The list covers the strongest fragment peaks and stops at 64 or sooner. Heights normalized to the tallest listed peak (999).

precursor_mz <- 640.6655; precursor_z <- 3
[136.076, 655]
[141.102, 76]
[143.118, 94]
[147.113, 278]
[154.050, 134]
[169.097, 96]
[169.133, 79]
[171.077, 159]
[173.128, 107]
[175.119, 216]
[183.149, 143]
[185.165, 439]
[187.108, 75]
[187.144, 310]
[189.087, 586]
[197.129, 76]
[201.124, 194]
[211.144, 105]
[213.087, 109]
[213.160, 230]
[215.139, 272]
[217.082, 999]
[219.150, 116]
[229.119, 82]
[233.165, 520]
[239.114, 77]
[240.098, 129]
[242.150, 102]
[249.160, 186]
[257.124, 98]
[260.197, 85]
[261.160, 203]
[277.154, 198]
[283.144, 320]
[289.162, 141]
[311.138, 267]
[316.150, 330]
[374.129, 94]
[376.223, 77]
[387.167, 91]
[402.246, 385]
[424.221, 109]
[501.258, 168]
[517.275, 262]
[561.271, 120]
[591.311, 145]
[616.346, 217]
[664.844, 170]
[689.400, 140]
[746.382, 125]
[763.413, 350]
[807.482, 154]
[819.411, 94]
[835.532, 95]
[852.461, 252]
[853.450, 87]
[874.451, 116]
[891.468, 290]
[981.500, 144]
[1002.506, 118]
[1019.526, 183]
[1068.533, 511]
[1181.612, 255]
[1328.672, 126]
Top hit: SEVIYFLSEYSTRPTK
Match confidence: almost certain
Other possibilities: none
Mods: none
Elemental formula: C88H134N20O28
Calculated mass: 1918.9676 Da
Precursor mass error: +3.7 ppm
Bond coverage: 10 of 15
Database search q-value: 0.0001
Protein: Tripeptidyl-peptidase 2 (tpp-2, Q09541)
Taxon: Caenorhabditis elegans
Precursor neutral mass: 1918.975 Da
Residues the ladder does not order: S1-E2, S11-T15
What each peak is: 147.113 (y_1); 689.400 (y_6); 981.500 (y_8); 1181.612 (y_10); 591.311 (y_10++); 1328.672 (y_11); 664.844 (y_11++); 746.382 (y_12++); 217.082 (b_2); 316.150 (b_3); 852.461 (b_7); 1068.533 (b_9); 189.087 (a_2); 376.223 (internal-VIY); 424.221 (internal-IYF); 136.076 (immonium Y)

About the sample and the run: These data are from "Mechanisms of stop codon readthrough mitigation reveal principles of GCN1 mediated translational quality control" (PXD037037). Organisms in this study: Caenorhabditis elegans and Homo sapiens. Digestion of the proteins employed trypsin. For these measurements the instrument was Q Exactive HF and fragmentation was done by HCD.